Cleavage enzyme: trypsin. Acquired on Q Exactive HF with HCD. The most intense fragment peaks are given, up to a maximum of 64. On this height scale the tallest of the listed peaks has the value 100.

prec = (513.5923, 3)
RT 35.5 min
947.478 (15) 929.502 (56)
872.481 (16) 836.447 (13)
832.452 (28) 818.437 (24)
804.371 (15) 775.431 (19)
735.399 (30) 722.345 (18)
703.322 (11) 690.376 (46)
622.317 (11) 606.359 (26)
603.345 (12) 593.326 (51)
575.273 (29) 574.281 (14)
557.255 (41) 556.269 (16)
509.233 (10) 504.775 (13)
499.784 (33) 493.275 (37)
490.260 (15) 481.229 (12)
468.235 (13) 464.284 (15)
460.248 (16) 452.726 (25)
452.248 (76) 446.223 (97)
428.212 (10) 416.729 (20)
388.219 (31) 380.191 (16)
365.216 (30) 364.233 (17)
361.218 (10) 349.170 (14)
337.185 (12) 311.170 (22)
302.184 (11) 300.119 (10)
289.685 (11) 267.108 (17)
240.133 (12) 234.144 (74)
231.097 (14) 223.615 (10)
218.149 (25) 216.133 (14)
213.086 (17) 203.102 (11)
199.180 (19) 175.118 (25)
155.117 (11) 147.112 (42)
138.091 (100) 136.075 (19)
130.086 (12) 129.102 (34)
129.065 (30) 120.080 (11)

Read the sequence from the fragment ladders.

In neutral form, the 3+ precursor at m/z 513.5923 has a mass of 1537.755 Da.

Here is the y series, read from the C-terminus and starting from water plus a proton (19.018):
y1 147.112: +128.094 = K
y2 234.144: +87.032 = S
y3 349.170: +115.026 = D
y4 446.223: +97.053 = P
y5 574.281: +128.058 = Q
y6 703.322: +129.041 = E
y7 804.371: +101.049 = T
Mass difference, last y ion to MH+: 734.39 = residues not identified by this step

The b series is read from the N-terminus and starts from a proton (1.007):
b? 364.233: +363.226 = residues not identified by this step
b? 493.275: +129.042 = E
b? 606.359: +113.084 = L/I
b? 735.399: +129.040 = E
b? 836.447: +101.048 = T

What the steps support is [363.226 Da]ELETEQPDSK; they leave the rest open. L is written for L/I.

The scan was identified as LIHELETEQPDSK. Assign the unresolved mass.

- LIH: calculated 363.227, observed 363.226
The whole peptide comes to 1537.762 Da, against 1537.755 measured.

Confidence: 0.99
Assignments: y1-H2O 129.102; y1-NH3 130.086; y1 147.112; a2 199.180; y2-H2O 216.133; y4^2 223.615; y2 234.144; int. PDS 300.119; y3 349.170; b3 364.233; int. IHE 380.191; y4-H2O 428.212; y4 446.223; b4 493.275; int. HELE 509.233; y5-H2O 556.269; y5-NH3 557.255; y5 574.281; b5 606.359; y6 703.322; b6 735.399; y7 804.371; b7-H2O 818.437; b7 836.447; b8-H2O 947.478